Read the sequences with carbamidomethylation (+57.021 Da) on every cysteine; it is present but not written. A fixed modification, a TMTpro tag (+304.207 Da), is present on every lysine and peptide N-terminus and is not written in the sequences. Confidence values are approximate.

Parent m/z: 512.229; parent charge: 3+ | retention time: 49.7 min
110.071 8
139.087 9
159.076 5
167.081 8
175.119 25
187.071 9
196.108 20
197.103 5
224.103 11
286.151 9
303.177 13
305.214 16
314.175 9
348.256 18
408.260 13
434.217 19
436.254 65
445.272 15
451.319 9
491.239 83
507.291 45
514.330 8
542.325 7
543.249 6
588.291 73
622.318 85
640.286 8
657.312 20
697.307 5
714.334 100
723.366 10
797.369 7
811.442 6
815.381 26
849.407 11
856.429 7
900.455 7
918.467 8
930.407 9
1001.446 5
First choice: MADTGS[+79.9663]PGMQR
Confidence: confident, 99%
Modified residues: phosphorylation on S6
Elemental formula: C52[13C]7H101N16[15N]2O23PS2
Calculated mass: 1533.6642 Da
Explained intensity: 78%
Bond coverage: 9 of 10
Order not shown by the fragments: G5-S6
Fragment ions:
110.071 8 unassigned
139.087 9 unassigned
159.076 5 int TG
167.081 8 unassigned
175.119 25 y1
187.071 9 int AD
196.108 20 unassigned
197.103 5 unassigned
224.103 11 unassigned
286.151 9 y2-NH3
303.177 13 y2
305.214 16 intact tag
314.175 9 unassigned
348.256 18 unassigned
408.260 13 a1
434.217 19 y3
436.254 65 b1
445.272 15 unassigned
451.319 9 unassigned
491.239 83 y4
507.291 45 b2
514.330 8 unassigned
542.325 7 unassigned
543.249 6 unassigned
588.291 73 y5
622.318 85 b3
640.286 8 unassigned
657.312 20 y6-H3PO4
697.307 5 unassigned
714.334 100 y7-H3PO4
723.366 10 b4
797.369 7 unassigned
811.442 6 unassigned
815.381 26 y8-H3PO4
849.407 11 b6-H3PO4
856.429 7 unassigned
900.455 7 unassigned
918.467 8 unassigned
930.407 9 y9-H3PO4
1001.446 5 y10-H3PO4

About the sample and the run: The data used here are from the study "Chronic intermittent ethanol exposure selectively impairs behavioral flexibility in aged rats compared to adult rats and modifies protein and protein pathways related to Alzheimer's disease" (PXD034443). Material from Rattus norvegicus was analysed. Recorded for this sample: material: hippocampus; time: aged (70 weeks old at start); extract: phosphopeptide enrichment; tmt mix: ethanol gavage and water gavage rats; fraction: 4. Enzyme used for proteolysis: trypsin. Recorded on Q Exactive HF.